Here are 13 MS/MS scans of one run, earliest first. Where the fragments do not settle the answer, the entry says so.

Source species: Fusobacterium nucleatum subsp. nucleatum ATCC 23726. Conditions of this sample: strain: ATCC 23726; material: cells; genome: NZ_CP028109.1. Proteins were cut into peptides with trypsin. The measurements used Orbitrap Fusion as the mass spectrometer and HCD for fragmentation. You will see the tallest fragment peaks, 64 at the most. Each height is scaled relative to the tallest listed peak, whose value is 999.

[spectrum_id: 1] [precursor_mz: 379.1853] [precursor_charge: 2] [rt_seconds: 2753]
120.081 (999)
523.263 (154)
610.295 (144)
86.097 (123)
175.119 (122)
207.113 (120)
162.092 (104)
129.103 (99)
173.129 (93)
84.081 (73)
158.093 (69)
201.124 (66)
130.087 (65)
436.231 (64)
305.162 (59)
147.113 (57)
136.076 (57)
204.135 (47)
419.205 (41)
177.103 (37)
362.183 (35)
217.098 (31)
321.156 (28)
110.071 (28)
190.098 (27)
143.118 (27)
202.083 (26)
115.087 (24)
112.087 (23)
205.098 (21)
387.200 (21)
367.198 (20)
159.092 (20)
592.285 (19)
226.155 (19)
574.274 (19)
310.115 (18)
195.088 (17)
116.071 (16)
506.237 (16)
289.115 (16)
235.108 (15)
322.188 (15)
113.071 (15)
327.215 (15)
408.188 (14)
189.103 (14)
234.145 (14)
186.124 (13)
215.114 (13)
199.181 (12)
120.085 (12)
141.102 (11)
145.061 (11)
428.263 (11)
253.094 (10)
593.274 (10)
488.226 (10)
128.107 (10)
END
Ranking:
1. FSSGGFR, probability 85%
2. another sequence or form, probability 15%
Formula: C34H48N10O10 | Backbone bonds with an ion: 5 of 6 | Species: Fusobacterium nucleatum
Labelled peaks:
120.08	immonium F
523.26	y5+
610.30	y6+
175.12	y1+
207.11	a2+
158.09	y1-NH3+
436.23	y4+
305.16	y2-NH3+
419.21	y4-NH3+
177.10	internal GF-CO
362.18	y3-NH3+
217.10	b2-H2O+
202.08	internal SGG
112.09	immonium R-NH3
205.10	internal GF
592.29	y6-H2O+
506.24	y5-NH3+
289.12	internal SSGG
235.11	b2+
322.19	y2+
145.06	internal SG
593.27	y6-NH3+

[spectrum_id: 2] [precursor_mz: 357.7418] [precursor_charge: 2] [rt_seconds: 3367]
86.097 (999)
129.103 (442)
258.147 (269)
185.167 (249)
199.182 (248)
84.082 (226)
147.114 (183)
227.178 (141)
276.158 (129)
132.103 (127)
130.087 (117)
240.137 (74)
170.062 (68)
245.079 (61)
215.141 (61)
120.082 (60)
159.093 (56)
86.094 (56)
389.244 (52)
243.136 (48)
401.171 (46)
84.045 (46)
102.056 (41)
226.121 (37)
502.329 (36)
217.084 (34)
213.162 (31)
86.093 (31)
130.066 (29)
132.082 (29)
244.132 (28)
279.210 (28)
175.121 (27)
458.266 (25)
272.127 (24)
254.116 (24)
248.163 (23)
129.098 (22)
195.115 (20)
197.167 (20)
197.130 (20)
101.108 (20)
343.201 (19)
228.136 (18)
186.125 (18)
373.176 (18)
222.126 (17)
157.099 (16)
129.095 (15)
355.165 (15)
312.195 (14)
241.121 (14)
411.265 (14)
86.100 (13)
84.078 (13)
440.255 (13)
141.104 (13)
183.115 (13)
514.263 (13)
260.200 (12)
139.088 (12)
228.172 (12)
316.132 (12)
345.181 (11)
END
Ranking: no confident match

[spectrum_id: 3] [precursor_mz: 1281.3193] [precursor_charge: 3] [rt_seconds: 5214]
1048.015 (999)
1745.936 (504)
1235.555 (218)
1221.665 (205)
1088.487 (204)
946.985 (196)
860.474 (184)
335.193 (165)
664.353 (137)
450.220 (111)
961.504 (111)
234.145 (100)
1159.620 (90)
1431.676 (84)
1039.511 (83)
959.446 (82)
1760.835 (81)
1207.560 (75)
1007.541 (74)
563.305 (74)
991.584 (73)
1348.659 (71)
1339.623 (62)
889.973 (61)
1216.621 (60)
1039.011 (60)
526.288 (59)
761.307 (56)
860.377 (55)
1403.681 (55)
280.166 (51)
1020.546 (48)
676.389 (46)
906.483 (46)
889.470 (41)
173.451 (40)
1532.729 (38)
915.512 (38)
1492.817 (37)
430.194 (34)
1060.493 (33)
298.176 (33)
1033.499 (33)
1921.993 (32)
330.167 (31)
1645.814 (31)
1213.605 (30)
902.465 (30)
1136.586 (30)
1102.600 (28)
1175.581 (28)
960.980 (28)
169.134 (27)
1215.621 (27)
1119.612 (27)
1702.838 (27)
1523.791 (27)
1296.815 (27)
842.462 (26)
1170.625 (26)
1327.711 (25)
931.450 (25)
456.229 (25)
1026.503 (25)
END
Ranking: no peptide assigned

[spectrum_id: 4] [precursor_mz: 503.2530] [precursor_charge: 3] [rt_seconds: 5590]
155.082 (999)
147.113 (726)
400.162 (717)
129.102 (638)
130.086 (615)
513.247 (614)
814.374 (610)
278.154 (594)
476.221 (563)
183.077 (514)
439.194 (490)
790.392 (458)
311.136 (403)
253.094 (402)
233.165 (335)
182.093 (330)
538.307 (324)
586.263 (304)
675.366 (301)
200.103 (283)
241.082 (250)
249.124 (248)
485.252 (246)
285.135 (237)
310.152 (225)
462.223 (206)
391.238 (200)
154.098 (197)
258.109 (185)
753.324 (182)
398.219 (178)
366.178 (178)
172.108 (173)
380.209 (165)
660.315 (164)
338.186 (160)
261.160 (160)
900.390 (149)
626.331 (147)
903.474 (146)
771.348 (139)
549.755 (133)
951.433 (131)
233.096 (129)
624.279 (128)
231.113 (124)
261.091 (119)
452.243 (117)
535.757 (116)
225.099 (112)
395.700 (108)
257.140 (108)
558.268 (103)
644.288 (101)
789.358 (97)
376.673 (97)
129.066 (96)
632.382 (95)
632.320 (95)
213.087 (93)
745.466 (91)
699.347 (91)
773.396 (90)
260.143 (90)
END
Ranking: no confident match

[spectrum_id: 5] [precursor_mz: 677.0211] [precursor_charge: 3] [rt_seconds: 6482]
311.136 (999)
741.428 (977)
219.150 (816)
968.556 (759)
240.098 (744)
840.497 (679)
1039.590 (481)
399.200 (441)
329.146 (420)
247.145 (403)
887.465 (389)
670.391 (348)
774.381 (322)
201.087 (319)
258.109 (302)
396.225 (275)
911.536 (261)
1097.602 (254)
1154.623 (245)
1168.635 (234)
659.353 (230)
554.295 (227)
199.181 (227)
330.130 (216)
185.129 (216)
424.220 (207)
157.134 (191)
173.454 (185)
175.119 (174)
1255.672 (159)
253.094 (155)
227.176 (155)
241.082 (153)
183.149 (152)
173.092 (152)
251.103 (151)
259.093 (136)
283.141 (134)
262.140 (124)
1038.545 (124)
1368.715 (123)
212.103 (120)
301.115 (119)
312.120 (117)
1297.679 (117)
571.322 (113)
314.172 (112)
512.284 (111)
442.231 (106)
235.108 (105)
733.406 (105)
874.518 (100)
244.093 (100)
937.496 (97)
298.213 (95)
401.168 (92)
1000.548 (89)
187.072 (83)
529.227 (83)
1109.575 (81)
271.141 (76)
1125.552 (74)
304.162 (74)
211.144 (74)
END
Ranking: no peptide assigned
Seems to contain ions of: FVVNGEETGPILDFIHDK (3+), giving b2+ 247.15, y2+ 262.14, y3+ 399.20, y4+ 512.28, y5+ 659.35, y6+ 774.38, y7+ 887.47, y8+ 1000.55, y9+ 1097.60, y10+ 1154.62, y11+ 1255.67

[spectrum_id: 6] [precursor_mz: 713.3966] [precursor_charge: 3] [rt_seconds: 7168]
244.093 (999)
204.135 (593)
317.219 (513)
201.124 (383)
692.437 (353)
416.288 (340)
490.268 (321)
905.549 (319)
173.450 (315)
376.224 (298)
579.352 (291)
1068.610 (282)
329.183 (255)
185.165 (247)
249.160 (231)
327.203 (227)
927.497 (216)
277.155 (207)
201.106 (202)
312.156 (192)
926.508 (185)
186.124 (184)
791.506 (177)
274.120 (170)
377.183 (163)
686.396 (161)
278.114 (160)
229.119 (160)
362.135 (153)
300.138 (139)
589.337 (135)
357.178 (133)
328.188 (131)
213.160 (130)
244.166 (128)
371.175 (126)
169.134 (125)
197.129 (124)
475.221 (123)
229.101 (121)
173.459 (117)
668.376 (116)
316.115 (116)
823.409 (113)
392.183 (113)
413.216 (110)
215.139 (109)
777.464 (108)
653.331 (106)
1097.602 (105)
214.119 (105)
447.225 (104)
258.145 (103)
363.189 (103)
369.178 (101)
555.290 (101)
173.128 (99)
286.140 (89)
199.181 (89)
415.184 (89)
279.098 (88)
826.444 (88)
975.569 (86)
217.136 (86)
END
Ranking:
1. GIIGRLNSDLANDLGNLLNR, probability 55%
2. PMAAILNNLSHTTIAILSEK with an M+1 precursor, probability 10%
3. another sequence or form, probability 35%
Labelled peaks for the leading candidate:
249.16	b5++
926.51	b9+
686.40	y6+

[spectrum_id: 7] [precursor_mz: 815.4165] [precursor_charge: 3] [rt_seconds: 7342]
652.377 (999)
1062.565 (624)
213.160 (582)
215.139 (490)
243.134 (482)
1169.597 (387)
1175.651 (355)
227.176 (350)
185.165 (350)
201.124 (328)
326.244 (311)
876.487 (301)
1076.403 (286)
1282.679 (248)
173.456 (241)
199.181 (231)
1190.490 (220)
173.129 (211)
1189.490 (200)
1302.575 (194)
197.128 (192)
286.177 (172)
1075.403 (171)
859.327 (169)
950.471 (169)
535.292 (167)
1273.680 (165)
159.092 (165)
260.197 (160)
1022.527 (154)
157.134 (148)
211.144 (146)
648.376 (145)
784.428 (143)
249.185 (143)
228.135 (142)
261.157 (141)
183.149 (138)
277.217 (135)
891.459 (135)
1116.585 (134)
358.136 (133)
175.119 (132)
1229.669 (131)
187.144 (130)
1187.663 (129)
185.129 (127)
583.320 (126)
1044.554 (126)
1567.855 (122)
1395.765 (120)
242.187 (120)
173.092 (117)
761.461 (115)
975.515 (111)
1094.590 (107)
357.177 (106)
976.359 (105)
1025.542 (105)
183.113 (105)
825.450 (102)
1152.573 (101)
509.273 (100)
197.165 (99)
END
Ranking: no reliable match

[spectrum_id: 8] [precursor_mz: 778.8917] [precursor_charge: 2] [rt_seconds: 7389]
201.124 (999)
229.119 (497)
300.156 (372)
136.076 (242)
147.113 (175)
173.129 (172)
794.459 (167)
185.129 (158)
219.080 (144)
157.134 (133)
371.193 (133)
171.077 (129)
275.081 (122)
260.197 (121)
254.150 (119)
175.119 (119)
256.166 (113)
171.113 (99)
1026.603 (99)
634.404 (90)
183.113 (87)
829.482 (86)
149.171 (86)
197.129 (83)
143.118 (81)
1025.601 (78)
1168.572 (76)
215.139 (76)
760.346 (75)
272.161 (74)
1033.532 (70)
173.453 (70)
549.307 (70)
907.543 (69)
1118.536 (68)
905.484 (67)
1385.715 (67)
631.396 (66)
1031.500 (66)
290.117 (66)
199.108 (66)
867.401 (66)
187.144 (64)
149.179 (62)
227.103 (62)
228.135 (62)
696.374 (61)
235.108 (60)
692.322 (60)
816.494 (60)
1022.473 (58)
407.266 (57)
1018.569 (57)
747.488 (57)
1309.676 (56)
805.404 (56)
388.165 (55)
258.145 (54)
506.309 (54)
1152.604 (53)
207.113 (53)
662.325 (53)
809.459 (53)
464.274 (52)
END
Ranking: unknown

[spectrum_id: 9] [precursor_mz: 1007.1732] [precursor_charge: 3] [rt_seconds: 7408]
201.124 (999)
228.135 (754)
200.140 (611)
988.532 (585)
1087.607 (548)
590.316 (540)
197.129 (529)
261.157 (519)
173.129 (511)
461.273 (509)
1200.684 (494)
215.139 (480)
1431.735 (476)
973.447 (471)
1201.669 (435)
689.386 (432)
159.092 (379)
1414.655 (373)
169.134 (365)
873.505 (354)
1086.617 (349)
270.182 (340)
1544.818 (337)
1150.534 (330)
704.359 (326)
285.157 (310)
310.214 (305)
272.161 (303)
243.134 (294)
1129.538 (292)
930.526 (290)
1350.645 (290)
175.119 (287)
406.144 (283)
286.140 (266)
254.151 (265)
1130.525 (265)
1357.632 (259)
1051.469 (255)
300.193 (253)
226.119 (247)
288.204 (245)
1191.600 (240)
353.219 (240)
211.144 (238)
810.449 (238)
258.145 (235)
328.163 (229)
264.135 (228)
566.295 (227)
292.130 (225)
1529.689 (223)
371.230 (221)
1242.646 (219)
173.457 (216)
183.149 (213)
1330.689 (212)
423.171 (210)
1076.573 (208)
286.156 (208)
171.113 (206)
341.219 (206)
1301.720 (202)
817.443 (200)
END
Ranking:
1. VGLTSSTNNVNLDEM(ox)DILVDALVESLNK, probability 90%
Formula: C127H215N33O49S | Backbone bonds with an ion: 10 of 27 | Species: Fusobacterium nucleatum
Labelled peaks:
988.53	y9+
1087.61	y10+
590.32	y5+
261.16	y2+
461.27	y4+
1200.68	y11+
689.39	y6+
873.51	y8+
270.18	b3+
272.16	internal GLT
286.14	internal VDA
254.15	internal GLT-H2O
353.22	b4-H2O+
328.16	internal NNV
371.23	b4+
Looks chimeric with: QYMLESIVETDDALMEK (2+), giving b2+ 292.13, b3+ 423.17, y9+ 1051.47, y10+ 1150.53, y12+ 1350.65

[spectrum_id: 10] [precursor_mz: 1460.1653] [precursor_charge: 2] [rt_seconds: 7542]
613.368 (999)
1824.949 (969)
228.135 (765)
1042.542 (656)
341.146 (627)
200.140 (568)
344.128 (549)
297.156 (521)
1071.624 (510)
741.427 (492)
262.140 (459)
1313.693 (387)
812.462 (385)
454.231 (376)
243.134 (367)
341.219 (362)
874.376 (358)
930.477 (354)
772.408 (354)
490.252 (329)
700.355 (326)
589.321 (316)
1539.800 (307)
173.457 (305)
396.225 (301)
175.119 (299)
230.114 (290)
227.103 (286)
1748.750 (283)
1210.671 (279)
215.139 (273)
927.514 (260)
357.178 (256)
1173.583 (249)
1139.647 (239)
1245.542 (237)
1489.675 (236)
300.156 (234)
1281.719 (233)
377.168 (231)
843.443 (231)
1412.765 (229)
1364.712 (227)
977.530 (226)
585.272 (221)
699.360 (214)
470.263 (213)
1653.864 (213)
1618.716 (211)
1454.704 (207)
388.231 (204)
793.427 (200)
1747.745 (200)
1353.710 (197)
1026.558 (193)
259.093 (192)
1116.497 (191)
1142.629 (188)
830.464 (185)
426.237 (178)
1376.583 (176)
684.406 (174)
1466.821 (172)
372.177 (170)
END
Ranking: no reliable match
Seems to contain ions of: MENLRDDIEEMIEEPMDIQVIDDK (2+), giving y2+ 262.14, y3+ 377.17, y4+ 490.25, y5+ 589.32, y7+ 830.46, b7+ 874.38, b9+ 1116.50, y10+ 1173.58, b10+ 1245.54, b11+ 1376.58, b12+ 1489.68, b13+ 1618.72, b14+ 1747.75

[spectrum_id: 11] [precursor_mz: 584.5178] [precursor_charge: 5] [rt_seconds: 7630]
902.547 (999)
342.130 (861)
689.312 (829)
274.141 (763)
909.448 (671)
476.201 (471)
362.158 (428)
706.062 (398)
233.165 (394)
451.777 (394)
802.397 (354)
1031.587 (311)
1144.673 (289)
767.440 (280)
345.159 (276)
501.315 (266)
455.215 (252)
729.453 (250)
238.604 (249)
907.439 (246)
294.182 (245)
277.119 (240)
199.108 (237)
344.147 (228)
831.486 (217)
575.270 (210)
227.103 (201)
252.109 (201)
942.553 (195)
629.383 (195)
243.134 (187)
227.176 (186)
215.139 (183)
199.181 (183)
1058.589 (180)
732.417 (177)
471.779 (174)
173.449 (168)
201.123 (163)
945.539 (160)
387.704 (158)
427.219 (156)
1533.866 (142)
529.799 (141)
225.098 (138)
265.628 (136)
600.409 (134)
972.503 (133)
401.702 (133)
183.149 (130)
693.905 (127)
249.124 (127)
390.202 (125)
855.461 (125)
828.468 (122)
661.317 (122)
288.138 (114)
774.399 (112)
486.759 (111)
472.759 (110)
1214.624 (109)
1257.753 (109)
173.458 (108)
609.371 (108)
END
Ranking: unidentified
Seems to contain ions of: SHHNVGGLPEDLKFELLEPLRELFK (5+), giving b2+ 225.10, y2+ 294.18, b3+ 362.16, b4+ 476.20, b5+ 575.27, b7+ 689.31, b8+ 802.40, y7+ 902.55, y8+ 1031.59, y9+ 1144.67, y10+ 1257.75, y12+ 1533.87

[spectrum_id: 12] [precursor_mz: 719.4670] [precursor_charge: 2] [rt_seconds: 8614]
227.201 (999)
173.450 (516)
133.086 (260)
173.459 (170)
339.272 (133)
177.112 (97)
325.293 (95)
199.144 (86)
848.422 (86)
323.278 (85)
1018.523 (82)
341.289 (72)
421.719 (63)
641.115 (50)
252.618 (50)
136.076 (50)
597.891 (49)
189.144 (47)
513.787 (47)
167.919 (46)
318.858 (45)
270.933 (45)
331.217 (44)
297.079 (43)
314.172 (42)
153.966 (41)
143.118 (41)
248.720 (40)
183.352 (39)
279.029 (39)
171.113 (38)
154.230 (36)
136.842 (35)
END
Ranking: unidentified

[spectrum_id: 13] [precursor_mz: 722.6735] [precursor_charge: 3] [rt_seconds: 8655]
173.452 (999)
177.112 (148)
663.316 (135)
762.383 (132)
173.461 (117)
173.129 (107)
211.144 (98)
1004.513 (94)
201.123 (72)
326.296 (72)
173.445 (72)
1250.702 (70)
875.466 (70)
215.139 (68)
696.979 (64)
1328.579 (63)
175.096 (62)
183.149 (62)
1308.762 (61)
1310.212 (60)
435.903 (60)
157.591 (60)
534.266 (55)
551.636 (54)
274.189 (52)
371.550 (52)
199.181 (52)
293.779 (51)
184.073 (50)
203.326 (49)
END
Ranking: no confident match